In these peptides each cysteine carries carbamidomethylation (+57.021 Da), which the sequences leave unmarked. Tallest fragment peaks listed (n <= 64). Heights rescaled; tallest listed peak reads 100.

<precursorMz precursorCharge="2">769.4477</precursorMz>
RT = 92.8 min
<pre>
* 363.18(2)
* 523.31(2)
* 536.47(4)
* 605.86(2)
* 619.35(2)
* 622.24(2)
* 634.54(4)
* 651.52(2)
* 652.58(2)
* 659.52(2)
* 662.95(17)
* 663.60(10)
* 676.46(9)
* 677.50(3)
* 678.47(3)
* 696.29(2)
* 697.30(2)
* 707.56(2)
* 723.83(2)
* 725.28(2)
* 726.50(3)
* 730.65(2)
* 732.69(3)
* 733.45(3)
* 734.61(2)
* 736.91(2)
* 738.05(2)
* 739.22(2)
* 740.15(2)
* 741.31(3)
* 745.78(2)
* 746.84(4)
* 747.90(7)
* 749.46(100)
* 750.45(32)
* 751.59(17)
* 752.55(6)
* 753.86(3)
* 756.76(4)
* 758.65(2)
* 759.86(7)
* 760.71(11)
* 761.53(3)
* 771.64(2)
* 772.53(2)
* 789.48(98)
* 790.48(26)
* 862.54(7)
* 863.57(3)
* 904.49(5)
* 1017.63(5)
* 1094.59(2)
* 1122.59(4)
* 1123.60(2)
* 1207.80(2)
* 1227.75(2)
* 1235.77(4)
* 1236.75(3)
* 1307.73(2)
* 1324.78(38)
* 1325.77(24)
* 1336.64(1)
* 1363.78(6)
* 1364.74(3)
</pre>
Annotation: 634.54 b6, 662.95 y11²⁺, 676.46 y5, 677.50 y5 isotope, 749.46 b7, 750.45 b7 isotope, 760.71 prec-H2O²⁺, 789.48 y6, 790.48 y6 isotope, 862.54 b8, 863.57 b8 isotope, 904.49 y7, 1017.63 y8, 1122.59 b10, 1123.60 b10 isotope, 1227.75 y10, 1235.77 b11, 1236.75 b11 isotope, 1324.78 y11, 1325.77 y11 isotope, 1363.78 b12, 1364.74 b12 isotope
Top hit: GRPPIIDLPYIQR
Probability: 99%
Could also be: n/a
Mods: none; Formula: C71H116N20O18; Monoisotopic mass: 1536.8776 Da; Mass error: +2.1 ppm; Explained intensity: 76%; Bond coverage: 9 of 12; Protein match: Chromatin structure-remodeling complex subunit RSC2 (RSC2, Q06488); Taxon: Saccharomyces cerevisiae; Neutral mass: 1536.881 Da; Residues the ladder does not order: G1-R2, P4-I5, P9-Y10

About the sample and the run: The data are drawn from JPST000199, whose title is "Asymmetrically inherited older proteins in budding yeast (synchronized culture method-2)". The sample was obtained from Saccharomyces cerevisiae. Virgin G1 cells cell-surface biotinylated, one synchronized cycle with stable-isotope amino acid labelling of new proteins; mothers and daughters separated; proteins fractionated (24 fractions) and analysed by LC-MS/MS on LTQ Orbitrap. Conditions of this sample: run type: fraction series; material: daughter cells; time: one synchronized cell cycle from virgin G1 cells; fraction: 22. Cleaved with trypsin. Recorded on LTQ Orbitrap. Expect fragment mass errors of up to 0.5 m/z.